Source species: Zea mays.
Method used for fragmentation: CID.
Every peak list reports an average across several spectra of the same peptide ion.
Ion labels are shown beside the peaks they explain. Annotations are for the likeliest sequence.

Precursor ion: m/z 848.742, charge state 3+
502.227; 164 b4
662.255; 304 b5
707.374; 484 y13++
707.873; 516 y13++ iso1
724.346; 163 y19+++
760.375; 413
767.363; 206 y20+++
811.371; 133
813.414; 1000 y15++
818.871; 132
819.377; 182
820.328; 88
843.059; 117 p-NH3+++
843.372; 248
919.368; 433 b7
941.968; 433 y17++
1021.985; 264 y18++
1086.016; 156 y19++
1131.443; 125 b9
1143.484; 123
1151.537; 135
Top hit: LMEQC[Carbamidomethyl]WAPDPAQRPAFTEIAGR [toss-up, 60%]